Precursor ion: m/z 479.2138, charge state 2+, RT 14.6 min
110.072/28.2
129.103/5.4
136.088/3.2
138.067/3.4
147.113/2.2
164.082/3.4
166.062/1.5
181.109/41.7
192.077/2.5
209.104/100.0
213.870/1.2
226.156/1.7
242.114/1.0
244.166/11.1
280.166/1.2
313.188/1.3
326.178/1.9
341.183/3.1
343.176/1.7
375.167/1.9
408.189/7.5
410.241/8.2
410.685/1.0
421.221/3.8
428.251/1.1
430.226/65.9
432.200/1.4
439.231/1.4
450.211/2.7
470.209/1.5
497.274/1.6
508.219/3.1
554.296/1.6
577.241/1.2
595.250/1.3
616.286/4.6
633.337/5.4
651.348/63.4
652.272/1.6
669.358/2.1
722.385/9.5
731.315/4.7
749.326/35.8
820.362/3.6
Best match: HAPGSPS[+79.9663]PK (prob. 98%)
Formula: C38H61N12O15P; Mass error: +1.4 ppm; Matched intensity: 91%; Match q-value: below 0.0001; Organism: Homo sapiens
Fragment annotation:
* 110.07 = Imm-H
* 129.10 = y1-H2O
* 147.11 = y1
* 181.11 = a2
* 209.10 = b2
* 226.16 = y2-H2O
* 242.11 = internal-PGS
* 244.17 = y2
* 313.19 = y3-H3PO4
* 326.18 = y7-H3PO4++
* 375.17 = y7++
* 410.24 = y4-H3PO4
* 410.69 = y8++
* 430.23 = prec-H3PO4++
* 432.20 = b5-H2O
* 450.21 = b5
* 470.21 = prec-H2O++
* 497.27 = y5-H3PO4
* 508.22 = y4
* 554.30 = y6-H3PO4
* 577.24 = y5-H2O
* 595.25 = y5
* 616.29 = b7-H3PO4
* 651.35 = y7-H3PO4
* 652.27 = y6
* 722.39 = y8-H3PO4
* 731.32 = y7-H2O
* 749.33 = y7
* 820.36 = y8

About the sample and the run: This one is from Homo sapiens. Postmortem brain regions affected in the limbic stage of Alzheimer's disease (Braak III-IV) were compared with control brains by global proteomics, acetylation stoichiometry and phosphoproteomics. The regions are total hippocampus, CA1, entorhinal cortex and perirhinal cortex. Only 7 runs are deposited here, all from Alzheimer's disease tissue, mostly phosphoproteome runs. The sample: material: brain tissue, perirhinal cortex; clinical group: Alzheimer's disease (Braak stage III-IV); extract: Fe(III)-IMAC phosphopeptide enrichment. Digested with trypsin. Mass spectrometer: Q Exactive HF. Fragmentation method: HCD.